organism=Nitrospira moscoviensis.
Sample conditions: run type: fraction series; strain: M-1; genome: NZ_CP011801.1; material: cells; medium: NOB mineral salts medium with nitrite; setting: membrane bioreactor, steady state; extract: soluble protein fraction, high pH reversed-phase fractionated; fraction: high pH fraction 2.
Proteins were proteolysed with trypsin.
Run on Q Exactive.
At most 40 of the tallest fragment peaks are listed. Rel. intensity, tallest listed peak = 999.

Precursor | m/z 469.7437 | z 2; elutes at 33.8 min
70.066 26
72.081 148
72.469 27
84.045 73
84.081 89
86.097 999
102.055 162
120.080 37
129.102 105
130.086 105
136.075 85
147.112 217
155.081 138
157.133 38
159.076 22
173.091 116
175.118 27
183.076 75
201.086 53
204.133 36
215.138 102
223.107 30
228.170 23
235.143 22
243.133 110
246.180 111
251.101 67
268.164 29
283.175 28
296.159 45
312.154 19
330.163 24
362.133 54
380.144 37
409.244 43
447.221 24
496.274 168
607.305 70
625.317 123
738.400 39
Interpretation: EALESYVK
Reliability: 0.99
Modified residues: none; Formula: C42H67N9O15; Calculated monoisotopic mass: 937.4757 Da; Mass error: -3.0 ppm; Explained intensity: 88%; Cleavages seen: 6 of 7; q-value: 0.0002; Order not shown by the fragments: E1-A2
Peak identities:
| m/z | ion |
|---|---|
| 86.097 | Imm-L/I |
| 147.112 | y1 |
| 496.274 | y4 |
| 102.055 | a1 |
| 72.081 | Imm-V |
| 625.317 | y5 |
| 173.091 | a2 |
| 246.180 | y2 |
| 243.133 | int. LE |
| 129.102 | y1-H2O |
| 130.086 | y1-NH3 |
| 215.138 | int. LE-CO |
| 84.081 | Imm-K-NH3 |
| 136.075 | Imm-Y |
| 183.076 | b2-H2O |
| 84.045 | Imm-E-H2O |
| 607.305 | y5-H2O |
| 251.101 | int. SY |
| 362.133 | int. ESY-H2O |
| 201.086 | b2 |
| 296.159 | b3-H2O |
| 409.244 | y3 |
| 738.400 | y6 |
| 380.144 | int. ESY |
| 223.107 | int. SY-CO |
| 330.163 | int. LES |
| 228.170 | y2-H2O |
| 312.154 | int. LES-H2O |